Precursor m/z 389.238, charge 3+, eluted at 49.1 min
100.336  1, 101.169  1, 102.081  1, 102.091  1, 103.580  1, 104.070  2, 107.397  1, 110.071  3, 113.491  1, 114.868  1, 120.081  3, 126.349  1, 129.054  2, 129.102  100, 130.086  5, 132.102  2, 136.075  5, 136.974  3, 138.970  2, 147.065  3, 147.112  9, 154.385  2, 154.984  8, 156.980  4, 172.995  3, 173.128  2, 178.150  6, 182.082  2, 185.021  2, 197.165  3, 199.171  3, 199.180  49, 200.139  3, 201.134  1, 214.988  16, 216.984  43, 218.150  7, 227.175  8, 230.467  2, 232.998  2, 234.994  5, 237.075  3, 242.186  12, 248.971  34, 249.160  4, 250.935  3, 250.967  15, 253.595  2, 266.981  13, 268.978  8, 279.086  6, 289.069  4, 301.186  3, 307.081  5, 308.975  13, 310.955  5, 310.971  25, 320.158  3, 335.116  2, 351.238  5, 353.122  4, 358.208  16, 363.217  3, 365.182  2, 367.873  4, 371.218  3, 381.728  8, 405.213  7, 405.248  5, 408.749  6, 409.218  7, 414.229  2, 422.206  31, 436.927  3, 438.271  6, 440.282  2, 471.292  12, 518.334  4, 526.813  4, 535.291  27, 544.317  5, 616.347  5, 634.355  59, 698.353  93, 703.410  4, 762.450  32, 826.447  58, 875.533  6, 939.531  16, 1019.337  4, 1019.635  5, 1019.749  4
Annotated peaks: y1-18 at 129.102, y1-17 at 130.086, imm(Y) at 136.075, y1 at 147.112, a2 at 199.180, y2-18 at 200.139, y2 at 218.150, b2 at 227.175, y3-64 at 301.186, y4-64 at 358.208, y3 at 365.182, y7-17^2+ at 405.213, int LKY at 405.248, y4 at 422.206, y5-64 at 471.292, int ILKY at 518.334, y9^2+ at 526.813, y5 at 535.291, y6-64 at 634.355, y6 at 698.353, y7-64 at 762.450, y7 at 826.447, y8-64 at 875.533, y8 at 939.531
Peptide: IILKYIGM[+15.9949]AK (99%)
Molecular formula: C55H96N12O13S
Bonds covered: 9 of 9
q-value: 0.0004
Organism: Homo sapiens

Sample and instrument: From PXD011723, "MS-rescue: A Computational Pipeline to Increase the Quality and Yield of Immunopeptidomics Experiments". Species of origin: Homo sapiens. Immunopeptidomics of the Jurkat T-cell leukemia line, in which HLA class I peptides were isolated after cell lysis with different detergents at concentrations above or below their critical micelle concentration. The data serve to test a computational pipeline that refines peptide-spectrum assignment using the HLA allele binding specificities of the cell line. Recorded for this sample: strain: Jurkat; material: cells; health: T-cell acute lymphoblastic leukemia; treatment: lysis with sodium deoxycholate; dose: 0.25% (w/v); extract: HLA class I immunoprecipitation (W6/32); fraction: pooled even fractions. Enzyme: none (no digestion step). Recorded on Orbitrap Fusion Lumos.